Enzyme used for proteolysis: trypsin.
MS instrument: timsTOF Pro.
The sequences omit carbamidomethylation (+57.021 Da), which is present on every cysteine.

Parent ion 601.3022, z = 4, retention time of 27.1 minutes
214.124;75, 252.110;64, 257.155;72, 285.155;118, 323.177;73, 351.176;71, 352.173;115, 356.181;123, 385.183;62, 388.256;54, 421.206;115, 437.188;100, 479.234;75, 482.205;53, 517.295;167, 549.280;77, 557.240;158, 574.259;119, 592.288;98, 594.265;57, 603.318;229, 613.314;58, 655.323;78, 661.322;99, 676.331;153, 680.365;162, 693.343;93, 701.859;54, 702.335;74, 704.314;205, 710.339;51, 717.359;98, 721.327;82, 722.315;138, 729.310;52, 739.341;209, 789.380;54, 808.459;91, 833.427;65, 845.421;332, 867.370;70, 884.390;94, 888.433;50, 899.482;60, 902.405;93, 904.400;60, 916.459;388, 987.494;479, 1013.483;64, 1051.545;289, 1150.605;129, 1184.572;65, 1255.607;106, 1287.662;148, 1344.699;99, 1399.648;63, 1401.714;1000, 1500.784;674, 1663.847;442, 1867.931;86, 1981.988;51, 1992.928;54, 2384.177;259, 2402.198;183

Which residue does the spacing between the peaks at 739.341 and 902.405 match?
It works out to 163.064, which fits tyrosine (Y) (residue mass 163.063).

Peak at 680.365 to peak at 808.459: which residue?
The two peaks differ by 128.094; this matches lysine (K), residue mass 128.095.

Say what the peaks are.
ion	m/z
y3 +LQK	388.256
y4 +E	517.295
y5 +Y	680.365
y6 +K	808.459
y9 +GAD	1051.545
y10 +V	1150.605
y11 +H	1287.662
y12 +G	1344.699
y13 +G	1401.714
y14 +V	1500.784
y15 +Y	1663.847
y17 +GF	1867.931
y18 +N	1981.988
y18+++	661.322
b3 +EKY	421.206
b6 +NGF	739.341
b7 +Y	902.405
b12++	676.331
b5-H2O	574.259
b6-H2O	721.327
b6-NH3	722.315
b7-H2O	884.390
int. GGH	252.110
int. VGGH	351.176
int. YNGF	482.205

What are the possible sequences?
EKYNGFYVGGHVGADKYELQK [99%]

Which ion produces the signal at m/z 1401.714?
mz=1401.714; ion=y13; description=the last 13 residues (GGHVGADKYELQK), charge 1+